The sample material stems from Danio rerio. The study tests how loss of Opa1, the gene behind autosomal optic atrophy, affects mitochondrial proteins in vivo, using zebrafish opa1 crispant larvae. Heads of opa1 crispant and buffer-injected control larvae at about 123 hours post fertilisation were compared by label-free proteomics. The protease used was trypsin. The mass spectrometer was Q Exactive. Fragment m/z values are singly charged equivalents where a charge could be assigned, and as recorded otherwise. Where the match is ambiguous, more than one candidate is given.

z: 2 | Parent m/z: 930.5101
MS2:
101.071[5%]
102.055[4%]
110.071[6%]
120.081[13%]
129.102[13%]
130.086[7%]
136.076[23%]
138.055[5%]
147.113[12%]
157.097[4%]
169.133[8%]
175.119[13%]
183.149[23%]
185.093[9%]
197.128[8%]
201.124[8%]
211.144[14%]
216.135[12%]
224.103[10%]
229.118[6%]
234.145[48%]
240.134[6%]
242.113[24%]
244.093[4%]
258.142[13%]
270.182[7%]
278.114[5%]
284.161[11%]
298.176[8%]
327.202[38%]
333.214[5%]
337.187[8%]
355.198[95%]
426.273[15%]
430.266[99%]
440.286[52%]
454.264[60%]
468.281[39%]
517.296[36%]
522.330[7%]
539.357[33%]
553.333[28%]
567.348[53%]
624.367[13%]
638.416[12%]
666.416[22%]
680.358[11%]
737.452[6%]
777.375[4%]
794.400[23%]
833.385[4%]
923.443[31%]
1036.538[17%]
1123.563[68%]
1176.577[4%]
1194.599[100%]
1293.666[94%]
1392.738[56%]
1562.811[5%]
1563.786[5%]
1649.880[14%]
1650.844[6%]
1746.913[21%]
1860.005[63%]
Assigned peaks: immonium E 102.06; y1-H2O 129.10; y1-NH3 130.09; immonium Y 136.08; y1 147.11; int. PS-CO 157.10; int. PV-CO 169.13; a2 183.15; int. PS 185.09; int. PV 197.13; int. SL 201.12; b2 211.14; y2-H2O 216.14; int. PSG-H2O 224.10; y2 234.15; int. SGL-H2O 240.13; int. PSG 242.11; int. EN 244.09; int. SGL 258.14; a3 270.18; int. NY 278.11; int. SPV 284.16; b3 298.18; a4 327.20; y3 333.21; b4-H2O 337.19; b4 355.20; y4 430.27; a5 440.29; int. PSGLV 454.26; b5 468.28; y5 517.30; a6 539.36; int. PSGLVV 553.33; b6 567.35; b7 666.42; y6 680.36; b8 737.45; y7-NH3 777.38; y7 794.40; y8 923.44; y9 1036.54; y10 1123.56; y11-H2O 1176.58; y11 1194.60; y12 1293.67; y13 1392.74; y16 1649.88; y17 1746.91; precursor 1860.01
Rank 1: LPSGLVVASLENYSPVSK [99%]
Chemical formula: C84H138N20O27 | Precursor mass error: +0.9 ppm | Bonds covered: 17 of 17 | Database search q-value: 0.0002 | Protein match: Ubiquinol-cytochrome c reductase core protein 2a (uqcrc2a, F1QJE0) | Protein positions: 50-67 | Protein's organism: Danio rerio | Observed mass: 1859.006 Da | Stretches of unproven order: none